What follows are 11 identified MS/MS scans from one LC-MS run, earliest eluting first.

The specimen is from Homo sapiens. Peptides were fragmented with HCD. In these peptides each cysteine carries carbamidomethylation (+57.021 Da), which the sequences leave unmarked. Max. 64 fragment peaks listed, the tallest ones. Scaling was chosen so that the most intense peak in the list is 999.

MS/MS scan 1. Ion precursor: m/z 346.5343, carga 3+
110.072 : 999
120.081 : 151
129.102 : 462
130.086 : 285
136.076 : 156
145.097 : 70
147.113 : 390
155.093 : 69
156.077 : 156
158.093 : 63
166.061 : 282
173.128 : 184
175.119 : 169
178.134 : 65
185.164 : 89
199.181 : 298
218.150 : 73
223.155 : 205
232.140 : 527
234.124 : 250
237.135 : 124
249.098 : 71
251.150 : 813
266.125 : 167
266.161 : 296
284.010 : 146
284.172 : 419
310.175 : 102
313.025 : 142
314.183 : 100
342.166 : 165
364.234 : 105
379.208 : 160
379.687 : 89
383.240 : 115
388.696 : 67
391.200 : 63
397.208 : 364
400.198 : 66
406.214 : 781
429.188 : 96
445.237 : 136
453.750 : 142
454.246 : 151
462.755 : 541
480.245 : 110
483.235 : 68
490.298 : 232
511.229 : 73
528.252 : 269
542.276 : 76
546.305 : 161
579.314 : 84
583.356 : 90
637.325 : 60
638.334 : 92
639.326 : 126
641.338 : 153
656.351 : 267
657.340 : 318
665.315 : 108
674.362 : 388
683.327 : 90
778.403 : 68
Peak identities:
m/z 147.113: y1 +K
m/z 284.172: y2 +H
m/z 383.240: y3 +V
m/z 546.305: y4 +Y
m/z 674.362: y5 +Q
m/z 406.214: y6++ +H
m/z 462.755: y7++ +L
m/z 364.234: b3 +LLH
m/z 129.102: y1-H2O
m/z 130.086: y1-NH3
m/z 266.161: y2-H2O
m/z 657.340: y5-NH3
m/z 454.246: y7-NH3++
m/z 638.334: b5-NH3
m/z 199.181: a2
m/z 379.208: int LHQ
m/z 391.200: int QYV
m/z 400.198: int YVH
m/z 429.188: int HQY
m/z 542.276: int LHQY
m/z 110.072: immonium H
m/z 136.076: immonium Y
Candidate sequences:
1. LLHQYVHK [very high]

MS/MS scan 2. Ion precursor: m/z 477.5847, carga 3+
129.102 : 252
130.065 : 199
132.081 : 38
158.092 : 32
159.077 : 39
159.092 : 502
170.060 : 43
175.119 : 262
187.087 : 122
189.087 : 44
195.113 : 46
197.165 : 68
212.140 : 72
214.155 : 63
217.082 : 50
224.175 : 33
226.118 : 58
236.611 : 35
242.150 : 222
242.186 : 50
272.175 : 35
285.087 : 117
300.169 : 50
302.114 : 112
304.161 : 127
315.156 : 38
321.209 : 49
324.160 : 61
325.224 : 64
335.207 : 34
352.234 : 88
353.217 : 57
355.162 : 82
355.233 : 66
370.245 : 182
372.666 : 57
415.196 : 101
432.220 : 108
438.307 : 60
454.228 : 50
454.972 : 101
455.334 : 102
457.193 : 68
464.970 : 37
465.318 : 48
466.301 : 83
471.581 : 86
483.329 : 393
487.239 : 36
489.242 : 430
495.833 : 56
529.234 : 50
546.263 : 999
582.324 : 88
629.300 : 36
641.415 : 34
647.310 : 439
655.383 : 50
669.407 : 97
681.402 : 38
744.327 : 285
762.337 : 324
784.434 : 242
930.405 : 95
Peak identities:
m/z 175.119: y1 +R
m/z 304.161: y2 +E
m/z 432.220: y3 +Q
m/z 489.242: y4 +G
m/z 546.263: y5 +G
m/z 647.310: y6 +T
m/z 324.160: y6++
m/z 762.337: y7 +D
m/z 242.186: b2 +KL
m/z 370.245: b3 +Q
m/z 483.329: b4 +I
m/z 669.407: b5 +W
m/z 335.207: b5++
m/z 784.434: b6 +D
m/z 158.092: y1-NH3
m/z 415.196: y3-NH3
m/z 236.611: y4-NH3++
m/z 529.234: y5-NH3
m/z 629.300: y6-H2O
m/z 315.156: y6-H2O++
m/z 744.327: y7-H2O
m/z 372.666: y7-H2O++
m/z 930.405: y8-H2O
m/z 224.175: b2-H2O
m/z 352.234: b3-H2O
m/z 353.217: b3-NH3
m/z 465.318: b4-H2O
m/z 466.301: b4-NH3
m/z 455.334: a4
m/z 641.415: a5
m/z 471.581: precursor-H2O+++
m/z 159.077: int TG
m/z 189.087: int DT-CO
m/z 214.155: int LQ-CO
m/z 217.082: int DT
m/z 242.150: int LQ
m/z 272.175: int IW-CO
m/z 300.169: int IW
m/z 302.114: int WD
m/z 355.233: int LQI
m/z 159.092: immonium W
Candidate sequences:
1. KLQIWDTGGQER [very high]

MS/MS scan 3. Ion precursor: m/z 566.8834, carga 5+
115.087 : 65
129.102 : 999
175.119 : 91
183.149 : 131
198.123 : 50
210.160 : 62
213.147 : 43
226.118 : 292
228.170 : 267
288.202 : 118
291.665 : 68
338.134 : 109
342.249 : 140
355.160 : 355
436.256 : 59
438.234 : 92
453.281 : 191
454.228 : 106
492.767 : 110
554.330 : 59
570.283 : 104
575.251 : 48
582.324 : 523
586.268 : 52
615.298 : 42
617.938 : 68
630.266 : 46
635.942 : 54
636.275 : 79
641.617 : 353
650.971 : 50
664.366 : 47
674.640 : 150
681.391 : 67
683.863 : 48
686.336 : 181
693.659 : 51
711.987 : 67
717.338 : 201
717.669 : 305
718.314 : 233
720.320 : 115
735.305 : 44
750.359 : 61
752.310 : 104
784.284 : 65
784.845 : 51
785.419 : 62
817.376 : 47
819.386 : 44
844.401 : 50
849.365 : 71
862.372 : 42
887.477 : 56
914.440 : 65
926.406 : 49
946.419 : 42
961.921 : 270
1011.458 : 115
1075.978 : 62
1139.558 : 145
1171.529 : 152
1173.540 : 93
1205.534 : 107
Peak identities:
m/z 175.119: y1 +R
m/z 720.320: y6
m/z 817.376: y7 +P
m/z 946.419: y8 +E
m/z 228.170: b2 +KV
m/z 453.281: b4 +QP
m/z 582.324: b5 +E
m/z 291.665: b5++
m/z 210.160: b2-H2O
m/z 436.256: b4-NH3
m/z 554.330: a5
Candidate sequences:
1. KVQPEPEPEPGLLLEVEEPGTEEER [high]

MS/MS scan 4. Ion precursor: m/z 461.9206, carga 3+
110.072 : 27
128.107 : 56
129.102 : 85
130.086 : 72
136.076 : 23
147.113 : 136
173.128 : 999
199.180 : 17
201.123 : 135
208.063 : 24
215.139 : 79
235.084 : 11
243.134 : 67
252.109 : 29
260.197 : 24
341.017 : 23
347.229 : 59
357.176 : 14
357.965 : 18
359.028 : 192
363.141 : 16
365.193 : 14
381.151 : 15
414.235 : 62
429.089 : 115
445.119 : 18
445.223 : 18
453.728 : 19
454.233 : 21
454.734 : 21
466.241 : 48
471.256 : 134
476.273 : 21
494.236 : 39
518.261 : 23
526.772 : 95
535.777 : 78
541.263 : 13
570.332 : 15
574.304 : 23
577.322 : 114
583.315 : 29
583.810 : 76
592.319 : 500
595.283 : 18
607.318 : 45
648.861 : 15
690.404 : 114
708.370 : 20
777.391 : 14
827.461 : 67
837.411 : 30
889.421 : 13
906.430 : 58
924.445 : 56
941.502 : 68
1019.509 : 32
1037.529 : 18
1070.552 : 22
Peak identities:
m/z 147.113: y1 +K
m/z 260.197: y2 +I
m/z 347.229: y3 +S
m/z 476.273: y4 +E
m/z 577.322: y5 +T
m/z 690.404: y6 +L
m/z 827.461: y7 +H
m/z 414.235: y7++
m/z 941.502: y8 +N
m/z 471.256: y8++
m/z 1070.552: y9 +E
m/z 535.777: y9++
m/z 592.319: y10++ +L
m/z 648.861: y11++ +I
m/z 201.123: b2 +SI
m/z 1037.529: b9
m/z 129.102: y1-H2O
m/z 130.086: y1-NH3
m/z 526.772: y9-H2O++
m/z 583.315: y10-H2O++
m/z 583.810: y10-NH3++
m/z 1019.509: b9-H2O
m/z 173.128: a2
m/z 215.139: int LT
m/z 243.134: int LE
m/z 252.109: int NH
m/z 357.176: int LEN
m/z 363.141: int ENH-H2O
m/z 365.193: int NHL
m/z 381.151: int ENH
m/z 466.241: int NHLT
m/z 494.236: int LENH
m/z 110.072: immonium H
Candidate sequences:
1. SILENHLTESIK [very high]

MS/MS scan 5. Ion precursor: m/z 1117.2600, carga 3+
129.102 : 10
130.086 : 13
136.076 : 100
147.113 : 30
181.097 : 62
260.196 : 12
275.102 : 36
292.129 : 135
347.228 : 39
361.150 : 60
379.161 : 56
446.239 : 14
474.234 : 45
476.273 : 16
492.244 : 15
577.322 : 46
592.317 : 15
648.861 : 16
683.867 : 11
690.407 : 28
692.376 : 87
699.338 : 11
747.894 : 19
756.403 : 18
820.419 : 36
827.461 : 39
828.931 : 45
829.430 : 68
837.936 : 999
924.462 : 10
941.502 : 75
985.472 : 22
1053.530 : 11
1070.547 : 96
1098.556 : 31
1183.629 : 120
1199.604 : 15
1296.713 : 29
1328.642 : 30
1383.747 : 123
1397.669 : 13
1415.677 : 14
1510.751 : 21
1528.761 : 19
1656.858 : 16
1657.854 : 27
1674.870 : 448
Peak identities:
m/z 147.113: y1 +K
m/z 260.196: y2 +I
m/z 347.228: y3 +S
m/z 476.273: y4 +E
m/z 577.322: y5 +T
m/z 690.407: y6 +L
m/z 827.461: y7 +H
m/z 941.502: y8 +N
m/z 1070.547: y9 +E
m/z 1183.629: y10 +L
m/z 592.317: y10++
m/z 1296.713: y11 +I
m/z 648.861: y11++
m/z 1383.747: y12 +S
m/z 692.376: y12++
m/z 756.403: y13++ +Q
m/z 1674.870: y14 +Y
m/z 837.936: y14++
m/z 129.102: y1-H2O
m/z 130.086: y1-NH3
m/z 683.867: y12-NH3++
m/z 747.894: y13-NH3++
m/z 1656.858: y14-H2O
m/z 828.931: y14-H2O++
m/z 292.129: int YQ
m/z 361.150: int YQS-H2O
m/z 379.161: int YQS
m/z 446.239: int VQAF
m/z 492.244: int YQSI
m/z 136.076: immonium Y
m/z 829.430: y14-H2O++ isotope
m/z 1657.854: y14-H2O isotope
Candidate sequences:
1. VVQAFEM[+15.9949]LASRALSRYQSILENHLTESIK [very high]

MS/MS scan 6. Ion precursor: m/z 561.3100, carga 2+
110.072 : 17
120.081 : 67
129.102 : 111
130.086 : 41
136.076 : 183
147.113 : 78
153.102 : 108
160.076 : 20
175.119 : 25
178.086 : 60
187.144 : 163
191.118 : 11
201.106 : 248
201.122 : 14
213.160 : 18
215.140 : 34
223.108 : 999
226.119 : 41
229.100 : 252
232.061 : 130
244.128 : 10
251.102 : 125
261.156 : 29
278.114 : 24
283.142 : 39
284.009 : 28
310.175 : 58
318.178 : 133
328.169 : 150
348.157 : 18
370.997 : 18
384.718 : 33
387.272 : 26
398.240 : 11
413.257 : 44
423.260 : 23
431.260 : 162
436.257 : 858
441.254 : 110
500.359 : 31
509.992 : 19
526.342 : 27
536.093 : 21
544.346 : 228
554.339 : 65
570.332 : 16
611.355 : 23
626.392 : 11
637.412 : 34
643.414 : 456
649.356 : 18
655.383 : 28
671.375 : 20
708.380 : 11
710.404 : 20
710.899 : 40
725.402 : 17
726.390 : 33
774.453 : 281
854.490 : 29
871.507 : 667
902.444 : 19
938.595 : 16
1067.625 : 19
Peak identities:
m/z 147.113: y1 +K
m/z 261.156: y2 +N
m/z 318.178: y3 +G
m/z 431.260: y4 +L
m/z 544.346: y5 +L
m/z 643.414: y6 +V
m/z 774.453: y7 +M
m/z 871.507: y8 +P
m/z 436.257: y8++
m/z 251.102: b2 +SY
m/z 348.157: b3 +P
m/z 129.102: y1-H2O
m/z 130.086: y1-NH3
m/z 244.128: y2-NH3
m/z 626.392: y6-NH3
m/z 223.108: a2
m/z 201.106: int PM-CO
m/z 213.160: int VL
m/z 229.100: int PM
m/z 328.169: int PMV
m/z 398.240: int LLGN
m/z 441.254: int PMVL
m/z 554.339: int PMVLL
m/z 611.355: int PMVLLG
m/z 136.076: immonium Y
Candidate sequences:
1. SYPMVLLGNK [high]

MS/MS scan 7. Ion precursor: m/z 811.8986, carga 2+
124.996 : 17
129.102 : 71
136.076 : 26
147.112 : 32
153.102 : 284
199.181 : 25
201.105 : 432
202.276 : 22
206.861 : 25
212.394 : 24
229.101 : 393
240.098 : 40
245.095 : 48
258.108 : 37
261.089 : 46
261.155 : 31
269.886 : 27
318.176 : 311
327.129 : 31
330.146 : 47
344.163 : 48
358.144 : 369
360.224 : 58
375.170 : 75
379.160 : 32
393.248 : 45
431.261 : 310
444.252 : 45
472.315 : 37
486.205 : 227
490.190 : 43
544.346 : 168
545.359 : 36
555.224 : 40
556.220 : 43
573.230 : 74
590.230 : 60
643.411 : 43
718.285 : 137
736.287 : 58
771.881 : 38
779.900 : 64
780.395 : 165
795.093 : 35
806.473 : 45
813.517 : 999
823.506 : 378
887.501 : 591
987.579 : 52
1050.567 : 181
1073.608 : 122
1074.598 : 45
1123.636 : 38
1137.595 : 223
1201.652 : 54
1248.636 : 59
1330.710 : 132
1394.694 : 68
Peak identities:
m/z 147.112: y1 +K
m/z 261.155: y2 +N
m/z 318.176: y3 +G
m/z 431.261: y4 +L
m/z 544.346: y5 +L
m/z 643.411: y6 +V
m/z 887.501: y8 +PM[+15.9949]
m/z 444.252: y8++
m/z 1050.567: y9 +Y
m/z 1137.595: y10 +S
m/z 1394.694: y12 +EQ
m/z 229.101: b2 +PM
m/z 358.144: b3 +E
m/z 486.205: b4 +Q
m/z 573.230: b5 +S
m/z 736.287: b6 +Y
m/z 129.102: y1-H2O
m/z 823.506: y8-CH4SO
m/z 1201.652: y11-CH4SO
m/z 1248.636: y11-NH3
m/z 555.224: b5-H2O
m/z 718.285: b6-H2O
m/z 201.105: a2
m/z 330.146: a3
m/z 779.900: precursor-CH4SO++
m/z 240.098: int EQ-H2O
m/z 245.095: int PM[+15.9949]
m/z 258.108: int EQ
m/z 261.089: int ME
m/z 344.163: int PM[+15.9949]V
m/z 379.160: int QSY
m/z 136.076: immonium Y
Candidate sequences:
1. PMEQSYPM[+15.9949]VLLGNK [very high]

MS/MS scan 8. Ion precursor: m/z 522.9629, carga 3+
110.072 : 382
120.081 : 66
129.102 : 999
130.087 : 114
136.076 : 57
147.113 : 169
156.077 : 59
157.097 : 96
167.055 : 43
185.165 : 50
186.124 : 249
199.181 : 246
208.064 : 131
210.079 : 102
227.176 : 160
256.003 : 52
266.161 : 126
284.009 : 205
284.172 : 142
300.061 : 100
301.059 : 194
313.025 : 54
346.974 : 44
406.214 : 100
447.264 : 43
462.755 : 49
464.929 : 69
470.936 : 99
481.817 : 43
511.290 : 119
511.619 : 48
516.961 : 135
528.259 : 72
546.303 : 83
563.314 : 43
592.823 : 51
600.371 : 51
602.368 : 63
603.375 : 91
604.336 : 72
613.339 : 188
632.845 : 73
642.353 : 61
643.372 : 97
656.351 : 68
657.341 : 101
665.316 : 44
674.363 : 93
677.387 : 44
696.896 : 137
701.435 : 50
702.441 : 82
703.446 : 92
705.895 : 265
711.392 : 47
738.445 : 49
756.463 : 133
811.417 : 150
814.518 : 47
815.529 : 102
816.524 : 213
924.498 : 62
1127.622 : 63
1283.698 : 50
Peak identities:
m/z 147.113: y1 +K
m/z 284.172: y2 +H
m/z 546.303: y4 +YV
m/z 674.363: y5 +Q
m/z 811.417: y6 +H
m/z 406.214: y6++
m/z 924.498: y7 +L
m/z 462.755: y7++
m/z 613.339: y10++ +TSL
m/z 677.387: y11++ +K
m/z 705.895: y12++ +G
m/z 470.936: y12+++
m/z 157.097: b2 +GV
m/z 643.372: b7
m/z 756.463: b8 +L
m/z 447.264: b9++ +H
m/z 511.290: b10++ +Q
m/z 592.823: b11++ +Y
m/z 1283.698: b12 +V
m/z 642.353: b12++
m/z 130.087: y1-NH3
m/z 266.161: y2-H2O
m/z 657.341: y5-NH3
m/z 604.336: y10-H2O++
m/z 696.896: y12-H2O++
m/z 738.445: b8-H2O
m/z 129.102: a2
m/z 186.124: a3
m/z 516.961: precursor-H2O+++
m/z 199.181: int LL-CO
m/z 227.176: int LL
m/z 528.259: int HQYV
m/z 110.072: immonium H
m/z 136.076: immonium Y
Candidate sequences:
1. GVGKTSLLHQYVHK [very high]

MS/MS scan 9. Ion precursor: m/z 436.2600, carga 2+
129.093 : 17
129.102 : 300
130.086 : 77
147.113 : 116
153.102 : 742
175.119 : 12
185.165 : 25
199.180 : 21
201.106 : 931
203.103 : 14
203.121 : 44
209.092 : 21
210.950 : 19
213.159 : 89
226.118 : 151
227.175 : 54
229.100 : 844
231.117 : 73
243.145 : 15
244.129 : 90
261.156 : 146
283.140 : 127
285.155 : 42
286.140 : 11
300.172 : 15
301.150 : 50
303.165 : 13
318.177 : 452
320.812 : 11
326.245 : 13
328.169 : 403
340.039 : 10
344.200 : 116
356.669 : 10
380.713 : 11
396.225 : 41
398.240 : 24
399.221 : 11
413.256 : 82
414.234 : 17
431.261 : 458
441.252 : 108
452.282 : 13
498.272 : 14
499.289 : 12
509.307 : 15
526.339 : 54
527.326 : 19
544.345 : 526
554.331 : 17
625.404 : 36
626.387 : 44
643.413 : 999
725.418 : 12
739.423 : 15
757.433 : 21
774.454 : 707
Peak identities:
m/z 147.113: y1 +K
m/z 261.156: y2 +N
m/z 318.177: y3 +G
m/z 431.261: y4 +L
m/z 544.345: y5 +L
m/z 643.413: y6 +V
m/z 774.454: y7 +M
m/z 229.100: b2 +PM
m/z 328.169: b3 +V
m/z 441.252: b4 +L
m/z 554.331: b5 +L
m/z 129.102: y1-H2O
m/z 130.086: y1-NH3
m/z 243.145: y2-H2O
m/z 244.129: y2-NH3
m/z 301.150: y3-NH3
m/z 414.234: y4-NH3
m/z 626.387: y6-NH3
m/z 757.433: y7-NH3
m/z 201.106: a2
m/z 300.172: a3
m/z 413.256: a4
m/z 526.339: a5
m/z 185.165: int VL-CO
m/z 199.180: int LL-CO
m/z 203.121: int MV-CO
m/z 213.159: int VL
m/z 227.175: int LL
m/z 231.117: int MV
m/z 285.155: int LGN
m/z 326.245: int VLL
m/z 344.200: int MVL
m/z 398.240: int LLGN
Candidate sequences:
1. PMVLLGNK [high]

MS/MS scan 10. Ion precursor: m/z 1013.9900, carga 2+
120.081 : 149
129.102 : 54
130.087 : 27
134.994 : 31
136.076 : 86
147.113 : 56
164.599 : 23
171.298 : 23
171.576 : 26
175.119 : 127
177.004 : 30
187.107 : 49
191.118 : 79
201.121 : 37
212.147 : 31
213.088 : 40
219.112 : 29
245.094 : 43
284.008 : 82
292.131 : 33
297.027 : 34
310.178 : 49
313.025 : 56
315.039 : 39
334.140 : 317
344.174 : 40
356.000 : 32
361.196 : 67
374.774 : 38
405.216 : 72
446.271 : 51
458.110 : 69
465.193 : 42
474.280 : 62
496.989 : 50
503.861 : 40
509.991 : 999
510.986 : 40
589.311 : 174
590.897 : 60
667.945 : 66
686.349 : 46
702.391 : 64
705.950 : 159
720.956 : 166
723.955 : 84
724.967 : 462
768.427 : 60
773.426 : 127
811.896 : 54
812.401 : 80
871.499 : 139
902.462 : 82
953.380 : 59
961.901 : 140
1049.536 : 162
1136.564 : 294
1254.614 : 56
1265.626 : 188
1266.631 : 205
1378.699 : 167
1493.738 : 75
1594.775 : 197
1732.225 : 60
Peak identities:
m/z 175.119: y1 +R
m/z 361.196: y2 +W
m/z 474.280: y3 +I
m/z 589.311: y4 +D
m/z 702.391: y5 +L
m/z 773.426: y6 +A
m/z 902.462: y7 +E
m/z 1049.536: y8 +F
m/z 1136.564: y9 +S
m/z 1265.626: y10 +E
m/z 1378.699: y11 +L
m/z 1493.738: y12 +D
m/z 1594.775: y13 +T
m/z 219.112: b2 +AF
m/z 334.140: b3 +D
m/z 344.174: y2-NH3
m/z 191.118: a2
m/z 120.081: immonium F
m/z 1266.631: y10 isotope
Candidate sequences:
1. AFDVTDLESFEALDIWR [very high]

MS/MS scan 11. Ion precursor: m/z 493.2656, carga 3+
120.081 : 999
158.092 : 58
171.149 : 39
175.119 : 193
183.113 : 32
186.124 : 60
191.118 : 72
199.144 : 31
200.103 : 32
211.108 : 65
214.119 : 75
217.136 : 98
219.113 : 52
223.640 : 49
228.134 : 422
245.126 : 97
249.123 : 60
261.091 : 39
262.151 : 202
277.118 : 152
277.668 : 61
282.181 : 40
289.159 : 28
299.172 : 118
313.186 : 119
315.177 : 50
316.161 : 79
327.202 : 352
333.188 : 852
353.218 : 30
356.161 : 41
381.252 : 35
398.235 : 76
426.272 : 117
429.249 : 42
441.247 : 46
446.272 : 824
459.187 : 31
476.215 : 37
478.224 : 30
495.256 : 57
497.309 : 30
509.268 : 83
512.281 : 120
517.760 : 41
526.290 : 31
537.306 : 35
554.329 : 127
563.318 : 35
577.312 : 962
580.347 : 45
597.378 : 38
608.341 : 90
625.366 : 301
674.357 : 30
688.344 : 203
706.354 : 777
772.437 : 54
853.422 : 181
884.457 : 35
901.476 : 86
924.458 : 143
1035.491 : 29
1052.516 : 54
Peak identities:
m/z 175.119: y1 +R
m/z 262.151: y2 +S
m/z 333.188: y3 +A
m/z 446.272: y4 +L
m/z 223.640: y4++
m/z 577.312: y5 +M
m/z 289.159: y5++
m/z 706.354: y6 +E
m/z 853.422: y7 +F
m/z 924.458: y8 +A
m/z 1052.516: y9 +Q
m/z 228.134: b2 +IN
m/z 327.202: b3 +V
m/z 426.272: b4 +V
m/z 554.329: b5 +Q
m/z 625.366: b6 +A
m/z 772.437: b7 +F
m/z 901.476: b8 +E
m/z 158.092: y1-NH3
m/z 245.126: y2-NH3
m/z 315.177: y3-H2O
m/z 316.161: y3-NH3
m/z 429.249: y4-NH3
m/z 688.344: y6-H2O
m/z 1035.491: y9-NH3
m/z 517.760: y9-H2O++
m/z 211.108: b2-NH3
m/z 537.306: b5-NH3
m/z 608.341: b6-NH3
m/z 884.457: b8-NH3
m/z 171.149: int VV-CO
m/z 186.124: int NV-CO
m/z 191.118: int AF-CO
m/z 199.144: int VV
m/z 200.103: int QA
m/z 214.119: int NV
m/z 219.113: int AF
m/z 249.123: int FE-CO
m/z 261.091: int EM
m/z 277.118: int FE
m/z 299.172: int VQA
m/z 313.186: int NVV
m/z 441.247: int NVVQ
m/z 476.215: int QAFE
m/z 120.081: immonium F
Candidate sequences:
1. INVVQAFEMLASR [very high]